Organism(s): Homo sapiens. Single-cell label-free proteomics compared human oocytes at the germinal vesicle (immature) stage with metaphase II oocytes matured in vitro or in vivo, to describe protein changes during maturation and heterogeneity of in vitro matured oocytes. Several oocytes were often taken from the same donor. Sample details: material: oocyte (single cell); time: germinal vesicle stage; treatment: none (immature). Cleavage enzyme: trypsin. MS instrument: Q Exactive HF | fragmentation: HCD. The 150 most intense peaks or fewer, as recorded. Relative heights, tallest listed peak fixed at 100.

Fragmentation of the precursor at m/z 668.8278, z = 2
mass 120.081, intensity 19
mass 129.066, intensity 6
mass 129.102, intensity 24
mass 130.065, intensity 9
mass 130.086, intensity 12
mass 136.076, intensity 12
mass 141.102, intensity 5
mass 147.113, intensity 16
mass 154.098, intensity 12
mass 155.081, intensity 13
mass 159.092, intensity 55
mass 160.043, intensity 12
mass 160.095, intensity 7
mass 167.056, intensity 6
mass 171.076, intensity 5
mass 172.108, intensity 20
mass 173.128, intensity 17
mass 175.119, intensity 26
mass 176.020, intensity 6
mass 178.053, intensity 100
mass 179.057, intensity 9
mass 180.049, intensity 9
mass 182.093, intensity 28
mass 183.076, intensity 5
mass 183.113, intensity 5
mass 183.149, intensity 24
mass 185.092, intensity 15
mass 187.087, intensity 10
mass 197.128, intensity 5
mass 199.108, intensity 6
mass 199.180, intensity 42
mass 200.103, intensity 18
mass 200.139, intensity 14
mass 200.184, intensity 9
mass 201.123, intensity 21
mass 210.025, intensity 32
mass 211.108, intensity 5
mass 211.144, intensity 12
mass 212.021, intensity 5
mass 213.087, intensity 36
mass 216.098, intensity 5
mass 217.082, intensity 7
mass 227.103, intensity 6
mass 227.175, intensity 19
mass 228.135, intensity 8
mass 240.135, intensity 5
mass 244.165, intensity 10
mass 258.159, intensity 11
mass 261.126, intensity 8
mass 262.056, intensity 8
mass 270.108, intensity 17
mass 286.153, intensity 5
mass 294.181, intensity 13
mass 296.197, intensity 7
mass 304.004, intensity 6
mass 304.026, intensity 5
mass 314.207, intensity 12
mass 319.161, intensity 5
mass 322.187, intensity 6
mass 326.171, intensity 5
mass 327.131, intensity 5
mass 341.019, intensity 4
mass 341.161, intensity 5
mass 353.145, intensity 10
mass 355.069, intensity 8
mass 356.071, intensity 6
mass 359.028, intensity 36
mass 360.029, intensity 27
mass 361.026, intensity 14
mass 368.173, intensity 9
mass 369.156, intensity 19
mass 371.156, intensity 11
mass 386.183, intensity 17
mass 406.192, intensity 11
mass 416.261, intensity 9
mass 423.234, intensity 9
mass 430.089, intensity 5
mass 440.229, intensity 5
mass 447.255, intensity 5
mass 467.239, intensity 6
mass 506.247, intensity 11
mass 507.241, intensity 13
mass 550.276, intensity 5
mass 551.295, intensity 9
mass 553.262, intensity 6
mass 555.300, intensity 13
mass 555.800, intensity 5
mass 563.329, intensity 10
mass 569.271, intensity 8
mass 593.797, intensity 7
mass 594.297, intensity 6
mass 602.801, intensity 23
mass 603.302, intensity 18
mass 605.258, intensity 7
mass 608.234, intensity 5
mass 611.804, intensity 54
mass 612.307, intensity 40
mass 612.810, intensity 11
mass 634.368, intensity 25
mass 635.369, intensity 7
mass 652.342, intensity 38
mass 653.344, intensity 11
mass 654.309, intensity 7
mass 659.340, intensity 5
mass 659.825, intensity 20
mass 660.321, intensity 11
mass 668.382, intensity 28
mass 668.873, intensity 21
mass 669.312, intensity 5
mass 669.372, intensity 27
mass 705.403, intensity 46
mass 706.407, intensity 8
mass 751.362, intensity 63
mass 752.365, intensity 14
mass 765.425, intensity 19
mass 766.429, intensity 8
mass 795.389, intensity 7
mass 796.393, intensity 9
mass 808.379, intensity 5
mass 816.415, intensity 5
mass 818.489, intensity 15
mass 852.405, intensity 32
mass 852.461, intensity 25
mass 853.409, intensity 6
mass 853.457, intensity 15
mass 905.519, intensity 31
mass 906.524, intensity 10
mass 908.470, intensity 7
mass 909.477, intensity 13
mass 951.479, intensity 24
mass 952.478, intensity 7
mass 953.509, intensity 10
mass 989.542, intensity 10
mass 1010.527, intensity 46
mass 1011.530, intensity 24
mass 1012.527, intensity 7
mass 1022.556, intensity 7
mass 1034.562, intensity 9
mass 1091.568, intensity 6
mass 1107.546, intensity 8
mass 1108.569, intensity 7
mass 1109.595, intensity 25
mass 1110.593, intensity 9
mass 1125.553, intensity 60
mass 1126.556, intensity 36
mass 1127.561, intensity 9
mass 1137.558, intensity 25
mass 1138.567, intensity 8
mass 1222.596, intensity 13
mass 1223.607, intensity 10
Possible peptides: {"QAWVTPFTSGDK": 0.90}
PTMs: none
Formula: C61H89N15O19
Cleavages seen: 9 of 11
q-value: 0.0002
Protein: Short-chain specific acyl-CoA dehydrogenase, mitochondrial (ACADS, P16219)
Residues: 137-148
Residues the ladder does not order: Q1-A2, G10-D11
Identified fragments: y1 (147.113); y3 (319.161); y4 (406.192); y5 (507.241); y6 (654.309); y7 (751.362); y8 (852.405); y9 (951.479); y10 (1137.558); b2 (200.103); b3 (386.183); y1-H2O (129.102); y1-NH3 (130.086); b2-H2O (182.093); b2-NH3 (183.076); b3-H2O (368.173); b3-NH3 (369.156); b4-H2O (467.239); a2 (172.108); prec-H2O 2+ (659.825); internal-PFTSGD (605.258); immonium F (120.081); immonium W (159.092); immonium W isotope (160.095); prec-H2O 2+ isotope (660.321); y7 isotope (752.365); y8 isotope (853.409); y9 isotope (952.478); y10 isotope (1138.567)
Probable second peptide in the scan: LPDGTSLTQTFR, 2+, precursor 668.35. Ions: y1 (175.119); b2 (211.144); y2 (322.187); b3 (326.171); y3 (423.234); y4 (551.295); y5 (652.342); y6 (765.425); y7 (852.461); y8 (953.509); y9 (1010.527); y10 (1125.553)